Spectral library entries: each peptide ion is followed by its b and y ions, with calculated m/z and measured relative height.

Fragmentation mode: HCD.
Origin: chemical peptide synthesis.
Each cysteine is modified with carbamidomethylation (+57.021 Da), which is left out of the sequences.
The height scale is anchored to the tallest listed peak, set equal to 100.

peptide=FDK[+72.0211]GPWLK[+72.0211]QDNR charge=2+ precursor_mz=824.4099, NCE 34
175.119 31 y1
263.103 3 b2
289.162 41 y2
404.189 11 y3
463.219 27 b3
520.240 7 b4
532.247 30 y4
564.793 15 y8++
593.304 3 y9++
693.362 16 y10++
732.363 59 y5
803.372 11 b6
845.448 43 y6
1031.527 18 y7
1128.580 69 y8
1185.601 100 y9
1385.717 10 y10
1500.744 6 y11

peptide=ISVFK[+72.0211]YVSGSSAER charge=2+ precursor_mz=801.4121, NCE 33
175.119 14 y1
201.123 9 b2
300.192 6 b3
304.162 1 y2
375.199 2 y3
447.260 10 b4
462.231 3 y4
549.263 5 y5
578.286 1 y10++
606.284 25 y6
647.376 1 b5
693.316 55 y7
792.385 52 y8
955.448 100 y9
1155.564 39 y10
1302.632 29 y11
1401.701 6 y12
1488.733 5 y13

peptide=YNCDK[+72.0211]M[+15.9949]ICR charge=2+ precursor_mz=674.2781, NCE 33
175.119 100 y1
278.114 55 b2
592.746 25 y8++
1184.486 81 y8

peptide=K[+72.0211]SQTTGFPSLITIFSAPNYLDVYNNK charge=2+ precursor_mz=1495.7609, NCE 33
261.156 20 y2
288.155 22 b2
375.199 31 y3
416.214 28 b3
517.262 7 b4
538.262 44 y4
637.330 34 y5
675.331 10 b6
752.357 33 y6
822.399 11 b7
865.441 21 y7
1028.505 14 y8
1239.600 100 y10
1310.638 13 y11
1397.670 17 y12
1544.738 20 y13
1657.822 7 y14
1758.870 10 y15

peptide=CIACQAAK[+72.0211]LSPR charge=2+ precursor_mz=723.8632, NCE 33
175.119 17 y1
272.172 37 y2
359.204 53 y3
472.288 35 y4
672.404 38 y5
743.441 69 y6
814.478 100 y7
942.537 79 y8

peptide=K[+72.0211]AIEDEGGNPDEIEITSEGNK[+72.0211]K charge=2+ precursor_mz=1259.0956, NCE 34
272.160 82 b2
347.229 45 y2
385.245 100 b3
518.293 69 y4
835.416 62 y7
1531.749 25 y13

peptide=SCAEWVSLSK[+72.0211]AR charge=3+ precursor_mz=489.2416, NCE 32
175.119 38 y1
246.156 16 y2
248.070 1 b2
323.698 3 y5++
446.272 19 y3
533.304 98 y4
574.309 2 y9++
610.784 1 b10++
646.388 29 y5
733.420 100 y6
820.329 1 b7
832.489 4 y7
1018.568 1 y8
1218.648 1 y10

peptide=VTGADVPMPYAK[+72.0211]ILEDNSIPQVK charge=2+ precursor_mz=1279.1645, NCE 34
147.113 5 y1
201.123 13 b2
246.181 8 y2
258.145 7 b3
444.209 29 b5
471.293 100 y4
543.277 7 b6
785.452 8 y7
1029.521 9 y9
1031.487 8 b10
1142.605 9 y10
1255.689 12 y11
1455.805 6 y12

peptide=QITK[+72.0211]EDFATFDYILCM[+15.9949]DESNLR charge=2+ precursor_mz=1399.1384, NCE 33
175.119 77 y1
242.150 48 b2
489.278 60 y4
618.321 100 y5
733.348 63 y6

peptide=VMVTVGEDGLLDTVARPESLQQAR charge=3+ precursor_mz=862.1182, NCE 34
175.119 37 y1
231.116 64 b2
330.185 12 b3
431.232 12 b4
678.373 54 y12++
735.887 8 y13++
792.429 12 y14++
877.481 58 y16++
928.485 13 y8
934.995 26 y17++
999.516 20 y18++
1028.027 100 y19++
1077.561 40 y20++
1128.085 46 y21++
1177.619 24 y22++

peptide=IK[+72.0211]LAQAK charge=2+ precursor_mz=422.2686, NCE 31
147.113 16 y1
209.126 1 y4++
218.150 18 y2
314.207 41 b2
346.208 12 y3
365.727 11 y6++
417.246 31 y4
427.292 7 b3
498.329 4 b4
530.330 100 y5
626.387 2 b5
697.424 1 b6
730.446 66 y6

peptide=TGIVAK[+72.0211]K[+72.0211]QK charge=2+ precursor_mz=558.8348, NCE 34
147.113 13 y1
159.076 19 b2
272.160 49 b3
275.171 10 y2
338.205 1 y4++
371.229 15 b4
373.724 2 y5++
423.258 6 y6++
442.266 4 b5
475.287 34 y3
642.382 2 b6
675.404 39 y4
746.441 100 y5
845.509 95 y6
958.593 7 y7
1015.615 8 y8

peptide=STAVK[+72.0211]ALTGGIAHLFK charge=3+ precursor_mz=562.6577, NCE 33
147.113 18 y1
189.087 37 b2
260.124 28 b3
272.666 2 y4++
294.181 23 y2
308.184 4 y5++
359.193 10 b4
364.726 3 y6++
393.237 6 y7++
407.265 17 y3
421.748 15 y8++
472.272 24 y9++
528.814 7 y10++
544.324 30 y4
559.309 6 b5
564.332 7 y11++
615.361 41 y5
630.346 10 b6
664.390 27 y12++
713.924 7 y13++
728.445 9 y6
743.430 1 b7
749.443 5 y14++
770.430 3 b15++
785.467 25 y7
842.488 85 y8
844.477 6 b8
943.536 100 y9
958.520 1 b10
1056.620 56 y10
1127.657 58 y11
1327.773 9 y12

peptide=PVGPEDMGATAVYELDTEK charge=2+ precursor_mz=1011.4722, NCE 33
147.113 35 y1
197.128 25 b2
254.150 36 b3
276.155 13 y2
377.203 45 y3
480.245 31 b5
492.230 45 y4
595.272 36 b6
605.314 40 y5
734.357 37 y6
854.371 15 b9
897.420 70 y7
955.419 11 b10
996.488 30 y8
1026.456 17 b11
1067.526 47 y9
1125.525 22 b12
1168.573 71 y10
1239.610 27 y11
1296.632 100 y12
1427.672 43 y13
1542.699 35 y14
1671.742 9 y15
1768.795 13 y16
1825.816 18 y17